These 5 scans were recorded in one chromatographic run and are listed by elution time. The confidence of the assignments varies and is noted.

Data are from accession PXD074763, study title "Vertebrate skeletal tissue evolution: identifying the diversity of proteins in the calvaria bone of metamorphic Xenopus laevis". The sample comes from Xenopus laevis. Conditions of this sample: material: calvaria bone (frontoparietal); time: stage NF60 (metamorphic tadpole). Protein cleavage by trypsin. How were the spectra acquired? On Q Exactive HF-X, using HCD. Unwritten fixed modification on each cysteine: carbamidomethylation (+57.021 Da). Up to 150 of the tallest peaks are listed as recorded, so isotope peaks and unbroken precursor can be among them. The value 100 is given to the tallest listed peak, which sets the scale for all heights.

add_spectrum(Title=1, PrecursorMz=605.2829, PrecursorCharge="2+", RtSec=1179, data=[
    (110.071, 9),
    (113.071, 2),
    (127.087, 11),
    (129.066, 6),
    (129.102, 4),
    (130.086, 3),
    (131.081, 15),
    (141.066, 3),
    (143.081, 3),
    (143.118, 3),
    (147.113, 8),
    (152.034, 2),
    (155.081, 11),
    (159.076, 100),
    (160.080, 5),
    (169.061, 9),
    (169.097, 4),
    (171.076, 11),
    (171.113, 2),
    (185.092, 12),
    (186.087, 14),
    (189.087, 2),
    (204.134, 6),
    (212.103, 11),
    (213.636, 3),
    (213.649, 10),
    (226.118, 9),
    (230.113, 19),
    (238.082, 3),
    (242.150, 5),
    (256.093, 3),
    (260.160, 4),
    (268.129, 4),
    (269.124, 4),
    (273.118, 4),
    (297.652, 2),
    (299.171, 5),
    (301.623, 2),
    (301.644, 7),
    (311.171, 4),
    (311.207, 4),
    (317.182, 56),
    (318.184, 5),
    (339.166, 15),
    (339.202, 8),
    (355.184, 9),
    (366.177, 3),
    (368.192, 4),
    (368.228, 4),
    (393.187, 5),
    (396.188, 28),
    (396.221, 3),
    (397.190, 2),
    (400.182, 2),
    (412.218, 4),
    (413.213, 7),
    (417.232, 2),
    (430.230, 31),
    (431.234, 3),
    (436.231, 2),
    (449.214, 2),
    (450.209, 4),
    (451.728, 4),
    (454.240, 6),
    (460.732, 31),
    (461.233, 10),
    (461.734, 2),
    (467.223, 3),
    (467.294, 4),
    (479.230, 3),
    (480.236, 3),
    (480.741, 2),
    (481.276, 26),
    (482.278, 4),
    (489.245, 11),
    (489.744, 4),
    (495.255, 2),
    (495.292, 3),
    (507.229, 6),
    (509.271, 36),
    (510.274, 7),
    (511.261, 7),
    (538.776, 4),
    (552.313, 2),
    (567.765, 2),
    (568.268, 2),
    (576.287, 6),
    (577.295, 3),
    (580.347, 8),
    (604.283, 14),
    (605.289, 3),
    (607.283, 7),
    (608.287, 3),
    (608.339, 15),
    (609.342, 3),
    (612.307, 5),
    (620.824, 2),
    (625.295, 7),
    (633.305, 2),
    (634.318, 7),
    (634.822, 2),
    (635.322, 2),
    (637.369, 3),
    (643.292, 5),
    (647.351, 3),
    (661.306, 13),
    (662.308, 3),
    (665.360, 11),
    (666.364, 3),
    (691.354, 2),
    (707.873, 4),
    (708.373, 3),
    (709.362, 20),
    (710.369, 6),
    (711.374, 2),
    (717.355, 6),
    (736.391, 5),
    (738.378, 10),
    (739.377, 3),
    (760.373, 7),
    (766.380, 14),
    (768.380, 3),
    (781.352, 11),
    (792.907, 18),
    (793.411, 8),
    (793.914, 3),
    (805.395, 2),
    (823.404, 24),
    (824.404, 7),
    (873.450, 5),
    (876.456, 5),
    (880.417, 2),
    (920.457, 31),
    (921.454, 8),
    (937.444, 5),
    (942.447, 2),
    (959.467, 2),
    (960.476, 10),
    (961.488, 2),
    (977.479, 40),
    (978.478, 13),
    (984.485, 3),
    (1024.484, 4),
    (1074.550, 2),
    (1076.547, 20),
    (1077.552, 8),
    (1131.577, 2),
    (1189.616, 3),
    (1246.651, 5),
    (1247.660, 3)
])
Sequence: GQSGVM[Oxidation]GFP[Oxidation]GP[Oxidation]K
Conf.: 90%
Calculated monoisotopic mass: 1208.5496 Da; Precursor error: +1.4 ppm; Share of listed intensity explained: 18%; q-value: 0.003; Residues whose order the peaks leave open: G1-Q2, G7-F8
Fragment matches: {"317.182": "y3", "430.230": "y4", "186.087": "b2", "781.352": "y7", "960.476": "y10-CH4SO", "169.061": "b2-NH3", "147.113": "y1", "634.318": "y6", "717.355": "y7-CH4SO", "299.171": "y3-H2O", "937.444": "y9", "873.450": "y9-CH4SO", "318.184": "y3 M+1", "242.150": "y2-H2O", "260.160": "y2", "412.218": "y4-H2O", "129.102": "y1-H2O", "1024.484": "y10", "273.118": "b3", "431.234": "y4 M+1", "130.086": "y1-NH3", "256.093": "b3-NH3", "635.322": "y6 M+1", "567.765": "y11-H2O 2+", "880.417": "y8", "568.268": "y11-H2O 2+ M+1", "961.488": "y10-CH4SO M+1"}

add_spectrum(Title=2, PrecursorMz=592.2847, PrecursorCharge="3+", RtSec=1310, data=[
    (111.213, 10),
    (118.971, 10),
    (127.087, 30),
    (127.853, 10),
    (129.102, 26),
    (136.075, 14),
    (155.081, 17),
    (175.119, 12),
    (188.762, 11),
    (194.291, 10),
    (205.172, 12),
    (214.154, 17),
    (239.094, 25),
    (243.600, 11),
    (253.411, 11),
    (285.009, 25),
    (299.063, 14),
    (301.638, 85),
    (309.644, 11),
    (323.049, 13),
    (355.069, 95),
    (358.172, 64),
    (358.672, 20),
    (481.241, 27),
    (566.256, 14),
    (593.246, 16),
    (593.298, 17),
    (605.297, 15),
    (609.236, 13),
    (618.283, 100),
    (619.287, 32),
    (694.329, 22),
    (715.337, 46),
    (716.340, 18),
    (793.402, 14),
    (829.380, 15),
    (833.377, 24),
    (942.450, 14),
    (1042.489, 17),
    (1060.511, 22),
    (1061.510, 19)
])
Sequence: GPP[Oxidation]GPSGPP[Oxidation]GLGGPP[Oxidation]GESGR
Conf.: 35%
Fragment matches: {"618.283": "y6", "358.172": "y7 2+", "715.337": "y7", "619.287": "y6 M+1", "127.087": "a2", "833.377": "b10", "1060.511": "b13", "358.672": "y7 2+ M+1", "1061.510": "b13 M+1", "716.340": "y7 M+1", "1042.489": "b13-H2O", "155.081": "b2", "829.380": "y9", "605.297": "y13 2+", "566.256": "b7", "175.119": "y1", "309.644": "y6 2+"}

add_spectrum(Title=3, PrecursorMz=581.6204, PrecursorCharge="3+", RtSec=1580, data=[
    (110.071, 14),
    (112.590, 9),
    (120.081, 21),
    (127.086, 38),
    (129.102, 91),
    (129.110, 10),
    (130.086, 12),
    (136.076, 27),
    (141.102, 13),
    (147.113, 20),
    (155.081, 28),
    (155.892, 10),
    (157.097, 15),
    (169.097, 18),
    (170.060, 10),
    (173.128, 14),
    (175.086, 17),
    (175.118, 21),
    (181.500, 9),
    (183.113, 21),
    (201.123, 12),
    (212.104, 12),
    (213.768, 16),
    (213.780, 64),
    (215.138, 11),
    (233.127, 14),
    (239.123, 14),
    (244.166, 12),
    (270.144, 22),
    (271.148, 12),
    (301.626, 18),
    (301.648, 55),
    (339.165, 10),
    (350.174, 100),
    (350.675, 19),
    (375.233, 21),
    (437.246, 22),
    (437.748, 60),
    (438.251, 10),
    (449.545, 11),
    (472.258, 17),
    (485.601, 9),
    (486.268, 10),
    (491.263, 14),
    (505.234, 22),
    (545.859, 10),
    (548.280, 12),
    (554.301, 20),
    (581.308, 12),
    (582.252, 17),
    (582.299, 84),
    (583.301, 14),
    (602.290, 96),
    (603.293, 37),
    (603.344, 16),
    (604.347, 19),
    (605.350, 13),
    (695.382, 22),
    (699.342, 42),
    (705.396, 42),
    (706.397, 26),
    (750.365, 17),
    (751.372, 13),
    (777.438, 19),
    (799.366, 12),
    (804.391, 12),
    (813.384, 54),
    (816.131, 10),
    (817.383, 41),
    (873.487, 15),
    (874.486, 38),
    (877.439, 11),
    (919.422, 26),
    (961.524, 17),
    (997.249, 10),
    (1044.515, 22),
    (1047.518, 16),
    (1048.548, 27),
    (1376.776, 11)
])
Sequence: GPP[Oxidation]GPSGPPGLGGPPGESGR
Conf.: 20%
Lower-ranked matches: GPPGPSGPP[Oxidation]GLGGPPGESGR [20%]
Same sequence; the site is what is uncertain.
Fragment matches for the first candidate: {"350.174": "y7 2+", "602.290": "y6", "301.648": "y6 2+", "813.384": "y9", "699.342": "y7", "817.383": "b10", "127.086": "a2", "603.293": "y6 M+1", "155.081": "b2", "1044.515": "b13", "505.234": "y5", "175.118": "y1", "350.675": "y7 2+ M+1", "799.366": "b10-H2O", "212.104": "int GGP", "339.165": "int PSGP"}

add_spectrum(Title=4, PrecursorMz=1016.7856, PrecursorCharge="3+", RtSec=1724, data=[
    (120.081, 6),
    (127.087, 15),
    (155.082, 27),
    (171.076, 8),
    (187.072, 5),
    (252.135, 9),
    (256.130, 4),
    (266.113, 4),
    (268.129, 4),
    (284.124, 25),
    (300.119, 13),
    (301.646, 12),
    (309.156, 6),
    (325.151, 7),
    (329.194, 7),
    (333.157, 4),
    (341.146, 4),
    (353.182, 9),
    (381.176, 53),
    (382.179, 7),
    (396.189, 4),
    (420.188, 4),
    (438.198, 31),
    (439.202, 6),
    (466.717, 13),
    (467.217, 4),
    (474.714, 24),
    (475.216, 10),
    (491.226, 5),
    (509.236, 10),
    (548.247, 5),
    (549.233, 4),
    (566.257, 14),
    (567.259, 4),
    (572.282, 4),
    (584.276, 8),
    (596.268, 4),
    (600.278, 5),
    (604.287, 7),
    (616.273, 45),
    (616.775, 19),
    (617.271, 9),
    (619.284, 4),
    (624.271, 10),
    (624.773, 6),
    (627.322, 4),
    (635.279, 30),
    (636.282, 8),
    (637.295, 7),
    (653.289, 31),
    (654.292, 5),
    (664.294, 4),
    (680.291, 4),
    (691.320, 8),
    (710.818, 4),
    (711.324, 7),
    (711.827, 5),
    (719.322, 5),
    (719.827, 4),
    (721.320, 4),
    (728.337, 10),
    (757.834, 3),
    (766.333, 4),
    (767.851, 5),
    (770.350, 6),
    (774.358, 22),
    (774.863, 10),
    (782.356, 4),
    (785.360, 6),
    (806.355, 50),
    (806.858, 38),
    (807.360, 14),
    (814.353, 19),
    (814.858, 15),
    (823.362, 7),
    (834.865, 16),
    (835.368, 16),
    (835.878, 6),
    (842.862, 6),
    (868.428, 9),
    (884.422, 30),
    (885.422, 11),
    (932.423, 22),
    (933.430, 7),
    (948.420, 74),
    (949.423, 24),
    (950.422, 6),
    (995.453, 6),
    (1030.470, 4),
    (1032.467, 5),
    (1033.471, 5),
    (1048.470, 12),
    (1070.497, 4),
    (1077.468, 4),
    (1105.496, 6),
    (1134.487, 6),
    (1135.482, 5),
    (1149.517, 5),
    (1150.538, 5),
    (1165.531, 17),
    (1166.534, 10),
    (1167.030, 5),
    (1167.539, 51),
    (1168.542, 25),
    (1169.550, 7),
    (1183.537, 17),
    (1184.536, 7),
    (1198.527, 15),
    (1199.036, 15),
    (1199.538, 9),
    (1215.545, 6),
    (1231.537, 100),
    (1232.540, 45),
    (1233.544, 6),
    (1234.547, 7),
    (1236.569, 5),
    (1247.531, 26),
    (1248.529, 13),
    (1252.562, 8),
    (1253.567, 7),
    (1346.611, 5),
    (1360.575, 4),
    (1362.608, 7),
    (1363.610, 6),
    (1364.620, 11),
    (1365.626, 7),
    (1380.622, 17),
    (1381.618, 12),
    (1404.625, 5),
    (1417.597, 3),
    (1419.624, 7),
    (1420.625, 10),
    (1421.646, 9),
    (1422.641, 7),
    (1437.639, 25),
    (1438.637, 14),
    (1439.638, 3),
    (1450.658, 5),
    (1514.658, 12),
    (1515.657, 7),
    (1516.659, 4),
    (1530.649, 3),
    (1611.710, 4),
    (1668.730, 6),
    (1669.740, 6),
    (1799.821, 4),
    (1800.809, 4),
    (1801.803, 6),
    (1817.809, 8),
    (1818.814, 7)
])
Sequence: GPP[Oxidation]GPSGSP[Oxidation]GPQGFQGPPGEPGEP[Oxidation]GSSGAM[Oxidation]GPR
Conf.: 65%
Lower-ranked matches: GPPGP[Oxidation]SGSP[Oxidation]GPQGFQGPPGEPGEP[Oxidation]GSSGAM[Oxidation]GPR [5%]
Same sequence; the site is what is uncertain.
Fragment matches for the first candidate: {"1231.537": "y13", "948.420": "y10", "381.176": "int PPGE", "1167.539": "y13-CH4SO", "806.355": "y17 2+", "616.273": "y13 2+", "1232.540": "y13 M+1", "806.858": "y17 2+ M+1", "438.198": "int PGEPG", "653.289": "b8", "884.422": "y10-CH4SO", "635.279": "b8-H2O", "155.082": "b2", "284.124": "int PGE", "1437.639": "b16", "1168.542": "y13-CH4SO M+1", "474.714": "y10 2+", "949.423": "y10 M+1", "774.358": "y17-CH4SO 2+", "616.775": "y13 2+ M+1", "1380.622": "b15", "835.368": "y18 2+ M+1", "834.865": "y18 2+", "1199.036": "y25 2+ M+1", "1198.527": "y25 2+", "127.087": "a2", "1438.637": "b16 M+1", "807.360": "y17 2+ M+2", "566.257": "b7", "300.119": "int GEP[Oxidation]", "1381.618": "b15 M+1", "1048.470": "b12", "1514.658": "y16", "885.422": "y10-CH4SO M+1", "509.236": "b6", "475.216": "y10 2+ M+1", "1420.625": "b16-NH3", "774.863": "y17-CH4SO 2+ M+1", "1166.534": "y25-CH4SO 2+", "1199.538": "y25 2+ M+2", "617.271": "y13 2+ M+2", "252.135": "int GPP", "1252.562": "b14", "1817.809": "b20", "691.320": "y7", "171.076": "int P[Oxidation]G", "636.282": "b8-H2O M+1", "584.276": "y13-CH4SO 2+", "1234.547": "b14-H2O", "1253.567": "b14 M+1", "382.179": "int PPGE M+1", "1362.608": "y29 2+", "1818.814": "b20 M+1", "1419.624": "b16-H2O", "823.362": "b10", "604.287": "y6", "1169.550": "y13-CH4SO M+2", "325.151": "b4", "1515.657": "y16 M+1", "329.194": "y3", "1105.496": "b13", "1233.544": "y13 M+2", "309.156": "int GPPG", "1669.740": "y18 M+1", "120.081": "immonium F", "1134.487": "y12", "439.202": "int PGEPG M+1", "995.453": "precursor-CH4SO 3+", "950.422": "y10 M+2", "1668.730": "y18", "548.247": "b7-H2O", "654.292": "b8 M+1", "600.278": "int P[Oxidation]GPQGF", "1167.030": "y25-CH4SO 2+ M+1", "187.072": "int GE", "1135.482": "y12 M+1", "1450.658": "y16-CH4SO", "491.226": "b6-H2O", "1077.468": "y11", "268.129": "b3", "266.113": "int PGE-H2O", "1516.659": "y16 M+2", "396.189": "int P[Oxidation]GPQ", "333.157": "int QGF", "1611.710": "y17", "766.333": "b9", "341.146": "int GEPG", "1360.575": "y14", "567.259": "b7 M+1", "627.322": "y7-CH4SO", "1417.597": "y15", "1439.638": "b16 M+2", "757.834": "y16 2+"}

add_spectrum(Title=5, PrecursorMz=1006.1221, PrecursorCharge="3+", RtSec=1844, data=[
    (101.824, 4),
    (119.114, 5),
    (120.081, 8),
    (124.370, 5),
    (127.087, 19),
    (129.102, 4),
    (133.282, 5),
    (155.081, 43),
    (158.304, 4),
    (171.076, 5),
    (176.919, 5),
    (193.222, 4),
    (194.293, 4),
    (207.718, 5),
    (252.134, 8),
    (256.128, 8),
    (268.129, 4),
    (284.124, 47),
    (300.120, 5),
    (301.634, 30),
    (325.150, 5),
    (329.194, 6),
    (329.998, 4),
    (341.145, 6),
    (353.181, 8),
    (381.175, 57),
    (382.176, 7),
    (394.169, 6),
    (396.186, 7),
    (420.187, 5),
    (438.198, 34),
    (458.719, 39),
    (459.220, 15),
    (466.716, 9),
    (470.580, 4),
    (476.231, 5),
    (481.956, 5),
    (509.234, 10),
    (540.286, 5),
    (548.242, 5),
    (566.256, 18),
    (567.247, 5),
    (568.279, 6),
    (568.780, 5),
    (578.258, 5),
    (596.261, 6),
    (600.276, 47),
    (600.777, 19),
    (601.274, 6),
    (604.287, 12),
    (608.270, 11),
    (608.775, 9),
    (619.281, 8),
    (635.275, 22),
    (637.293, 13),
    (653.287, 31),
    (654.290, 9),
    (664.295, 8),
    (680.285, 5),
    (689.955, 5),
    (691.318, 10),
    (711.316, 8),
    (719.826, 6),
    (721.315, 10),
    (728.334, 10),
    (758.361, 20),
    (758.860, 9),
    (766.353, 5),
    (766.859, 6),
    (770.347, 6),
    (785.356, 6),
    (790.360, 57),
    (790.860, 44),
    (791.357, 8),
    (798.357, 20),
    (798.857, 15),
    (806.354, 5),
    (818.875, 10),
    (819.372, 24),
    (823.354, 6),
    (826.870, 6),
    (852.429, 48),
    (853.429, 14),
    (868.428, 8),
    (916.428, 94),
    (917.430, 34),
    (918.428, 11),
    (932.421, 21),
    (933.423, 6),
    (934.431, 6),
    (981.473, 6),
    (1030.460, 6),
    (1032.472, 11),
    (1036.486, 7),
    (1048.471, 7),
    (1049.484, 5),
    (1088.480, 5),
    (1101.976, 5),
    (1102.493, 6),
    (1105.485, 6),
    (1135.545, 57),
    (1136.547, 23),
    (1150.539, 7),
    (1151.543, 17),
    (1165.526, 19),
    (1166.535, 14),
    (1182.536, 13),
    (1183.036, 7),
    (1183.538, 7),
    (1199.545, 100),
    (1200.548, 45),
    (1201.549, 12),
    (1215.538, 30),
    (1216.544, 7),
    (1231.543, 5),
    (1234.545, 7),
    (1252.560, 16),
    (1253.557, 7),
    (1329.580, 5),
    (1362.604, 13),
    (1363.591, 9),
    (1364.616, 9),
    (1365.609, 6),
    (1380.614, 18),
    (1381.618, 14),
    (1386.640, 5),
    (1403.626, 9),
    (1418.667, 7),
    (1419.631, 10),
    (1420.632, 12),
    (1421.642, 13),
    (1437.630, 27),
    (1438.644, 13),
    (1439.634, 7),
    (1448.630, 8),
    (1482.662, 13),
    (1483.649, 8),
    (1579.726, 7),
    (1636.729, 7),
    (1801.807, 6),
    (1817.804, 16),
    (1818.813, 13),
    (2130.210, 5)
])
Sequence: GPPGP[Oxidation]SGSP[Oxidation]GPQGFQGPPGEPGEPGASGAM[Oxidation]GPR
Conf.: 50%
Lower-ranked matches: GPP[Oxidation]GPSGSPGP[Oxidation]QGFQGPPGEPGEPGASGAM[Oxidation]GPR [20%]
Same sequence; the site is what is uncertain.
Fragment matches for the first candidate: {"1199.545": "y13", "916.428": "y10", "381.175": "int PPGE", "1135.545": "y13-CH4SO", "790.360": "y17 2+", "852.429": "y10-CH4SO", "284.124": "int PGE", "600.276": "y13 2+", "1200.548": "y13 M+1", "790.860": "y17 2+ M+1", "155.081": "b2", "458.719": "y10 2+", "438.198": "int PGEPG", "917.430": "y10 M+1", "653.287": "b8", "1437.630": "b16", "819.372": "y9", "1136.547": "y13-CH4SO M+1", "635.275": "b8-H2O", "758.361": "y17-CH4SO 2+", "600.777": "y13 2+ M+1", "127.087": "a2", "566.256": "b7", "1380.614": "b15", "1817.804": "b20", "1252.560": "b14", "459.220": "y10 2+ M+1", "853.429": "y10-CH4SO M+1", "1381.618": "b15 M+1", "1438.644": "b16 M+1", "1818.813": "b20 M+1", "1421.642": "b16-H2O M+2", "1482.662": "y16", "1362.604": "b15-H2O", "1182.536": "y25 2+", "1201.549": "y13 M+2", "604.287": "y6", "1420.632": "b16-H2O M+1", "918.428": "y10 M+2", "1419.631": "b16-H2O", "691.318": "y7", "509.234": "b6", "818.875": "y18 2+", "1363.591": "b15-NH3", "758.860": "y17-CH4SO 2+ M+1", "654.290": "b8 M+1", "252.134": "b3", "791.357": "y17 2+ M+2", "120.081": "immonium F", "1418.667": "y16-CH4SO", "382.176": "int PPGE M+1", "1183.538": "y25 2+ M+2", "1150.539": "y25-CH4SO 2+", "1234.545": "b14-H2O", "1579.726": "y17", "396.186": "int P[Oxidation]GPQ", "1253.557": "b14 M+1", "1183.036": "y25 2+ M+1", "1048.471": "b12", "1636.729": "y18", "601.274": "y13 2+ M+2", "1105.485": "b13", "1102.493": "y12", "341.145": "int GEPG", "1030.460": "b12-H2O", "981.473": "y11-CH4SO", "329.194": "y3", "568.279": "y13-CH4SO 2+", "823.354": "b10", "540.286": "y6-CH4SO", "476.231": "y4", "548.242": "b7-H2O", "568.780": "y13-CH4SO 2+ M+1", "171.076": "int GP[Oxidation]", "268.129": "int PGP[Oxidation]"}